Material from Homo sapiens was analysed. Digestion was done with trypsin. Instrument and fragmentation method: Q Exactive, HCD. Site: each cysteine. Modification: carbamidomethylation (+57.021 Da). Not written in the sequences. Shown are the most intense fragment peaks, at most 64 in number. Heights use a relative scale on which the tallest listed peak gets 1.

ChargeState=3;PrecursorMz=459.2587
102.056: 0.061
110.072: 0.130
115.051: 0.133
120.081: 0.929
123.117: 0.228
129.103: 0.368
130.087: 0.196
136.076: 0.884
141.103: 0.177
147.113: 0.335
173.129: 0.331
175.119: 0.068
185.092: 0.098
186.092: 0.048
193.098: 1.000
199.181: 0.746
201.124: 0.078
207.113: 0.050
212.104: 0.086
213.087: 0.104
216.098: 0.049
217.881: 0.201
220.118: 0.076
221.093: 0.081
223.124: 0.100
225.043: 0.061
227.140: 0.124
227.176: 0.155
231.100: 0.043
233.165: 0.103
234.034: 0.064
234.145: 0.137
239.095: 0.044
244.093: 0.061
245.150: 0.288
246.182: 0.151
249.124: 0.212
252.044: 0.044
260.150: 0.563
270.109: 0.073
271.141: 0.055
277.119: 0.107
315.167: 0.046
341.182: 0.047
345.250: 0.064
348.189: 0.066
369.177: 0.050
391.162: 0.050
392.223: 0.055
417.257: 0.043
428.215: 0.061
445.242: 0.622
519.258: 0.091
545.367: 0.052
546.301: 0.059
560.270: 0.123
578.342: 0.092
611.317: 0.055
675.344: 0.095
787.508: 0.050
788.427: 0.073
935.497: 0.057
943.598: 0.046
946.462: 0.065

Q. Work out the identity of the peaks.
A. 147.113 is y1 +K | 246.182 is y2 +V | 345.250 is y3 +V | 173.129 is y3^2+ | 545.367 is y5 +SI | 787.508 is y6 +K[+114.0429] | 943.598 is y8 +GV | 578.342 is y10^2+ +PD | 221.093 is b2 +GY | 129.103 is y1-H2O | 130.087 is y1-NH3 | 193.098 is a2 | 270.109 is internal PDG | 369.177 is internal PDGV | 611.317 is internal PDGVK[+114.0429] | 136.076 is imm(Y)

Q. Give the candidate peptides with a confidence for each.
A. GYPDGVK[+114.0429]SIVVK, secure, 99%